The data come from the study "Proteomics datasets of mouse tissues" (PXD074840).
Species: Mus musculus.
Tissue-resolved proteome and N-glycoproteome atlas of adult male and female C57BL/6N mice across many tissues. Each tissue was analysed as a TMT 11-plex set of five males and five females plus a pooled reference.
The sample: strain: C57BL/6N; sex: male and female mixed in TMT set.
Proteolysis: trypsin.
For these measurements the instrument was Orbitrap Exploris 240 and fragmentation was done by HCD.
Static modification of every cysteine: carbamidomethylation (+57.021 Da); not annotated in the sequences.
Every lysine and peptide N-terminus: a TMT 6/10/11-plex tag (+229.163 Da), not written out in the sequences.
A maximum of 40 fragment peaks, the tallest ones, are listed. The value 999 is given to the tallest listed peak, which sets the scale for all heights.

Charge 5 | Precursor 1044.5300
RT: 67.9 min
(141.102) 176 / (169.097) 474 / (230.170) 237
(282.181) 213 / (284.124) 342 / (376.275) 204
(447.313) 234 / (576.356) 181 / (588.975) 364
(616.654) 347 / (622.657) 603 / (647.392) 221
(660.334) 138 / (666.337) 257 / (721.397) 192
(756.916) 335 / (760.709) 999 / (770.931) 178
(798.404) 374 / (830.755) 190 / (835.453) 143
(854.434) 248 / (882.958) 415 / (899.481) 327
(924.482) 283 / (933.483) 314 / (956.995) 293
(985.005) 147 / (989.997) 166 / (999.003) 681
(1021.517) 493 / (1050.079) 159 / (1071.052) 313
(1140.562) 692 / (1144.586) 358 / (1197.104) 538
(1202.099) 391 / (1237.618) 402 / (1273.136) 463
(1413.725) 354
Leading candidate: KAHCLSEVEHDTMPADLPAIAADFVEDQEVCKNYAEAK - 0.99
Calculated monoisotopic mass: 5217.6232 Da
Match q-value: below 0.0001
Protein: Albumin (Alb, P07724)
Location: 310-347
Taxon: Mus musculus
Precursor neutral mass: 5217.614 Da
Order not shown by the fragments: K1-E9, H10-D11, P14-D16, C31-Y34
Fragment ions:
141.102 → internal-PA-CO
169.097 → internal-PA
230.170 → intact tag
282.181 → internal-LPA
284.124 → internal-PAD
376.275 → y1
447.313 → y2
576.356 → y3
588.975 → b11+++
622.657 → b12+++
647.392 → y4
666.337 → b13+++
721.397 → y8++
756.916 → b9++
760.709 → b16+++
770.931 → y9++
798.404 → b17+++
830.755 → b18+++
835.453 → y10++
854.434 → b19+++
882.958 → b11++
899.481 → y11++
933.483 → b12++
956.995 → y12++
989.997 → b13-H2O++
999.003 → b13++
1021.517 → y13++
1071.052 → y14++
1140.562 → b16++
1144.586 → y15++
1197.104 → b17++
1202.099 → y16++
1237.618 → y17++
1273.136 → y18++
1413.725 → y21++